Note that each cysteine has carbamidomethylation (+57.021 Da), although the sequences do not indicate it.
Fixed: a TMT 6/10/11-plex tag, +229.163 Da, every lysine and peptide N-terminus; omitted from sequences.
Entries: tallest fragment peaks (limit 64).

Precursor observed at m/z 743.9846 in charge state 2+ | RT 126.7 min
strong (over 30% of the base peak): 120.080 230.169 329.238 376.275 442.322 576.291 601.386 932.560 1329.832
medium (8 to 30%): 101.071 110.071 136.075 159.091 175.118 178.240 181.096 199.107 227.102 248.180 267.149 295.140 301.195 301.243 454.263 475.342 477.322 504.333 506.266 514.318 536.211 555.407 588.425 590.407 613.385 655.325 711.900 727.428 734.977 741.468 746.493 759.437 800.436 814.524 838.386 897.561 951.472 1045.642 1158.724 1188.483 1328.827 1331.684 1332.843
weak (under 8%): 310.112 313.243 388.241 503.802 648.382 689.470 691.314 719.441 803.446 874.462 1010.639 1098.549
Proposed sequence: VLLGEGVLTK, probability 0.50 or VLIGEGVLTK, probability 0.50
I/L variants: identical fragment masses.
Precursor neutral mass: 1485.955 Da
Ion assignments (top candidate): 376.275 [y1+]; 477.322 [y2+]; 590.407 [y3+]; 689.470 [y4+]; 746.493 [y5+]; 932.560 [y7+]; 1045.642 [y8+]; 1158.724 [y9+]; 329.238 [b1+]; 442.322 [b2+]; 555.407 [b3+]; 741.468 [b5+]; 897.561 [b7+]; 1010.639 [b8+]; 514.318 [y8-H2O++]; 301.243 [a1+]; 734.977 [precursor-H2O++]; 230.169 [whole tag]
Probably mixed in: ELEAAGWFSHDEVATALR, charge 3, m/z 744.38; its peaks: 175.118 [y1+]; 759.437 [y7+]; 800.436 [b6+]; 874.462 [y8+]; 1098.549 [y10+]

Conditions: Organism: Felis catus. Sample conditions: material: kidney cortex. Peptides were produced with trypsin as the protease. Instrument used: Orbitrap Fusion Lumos.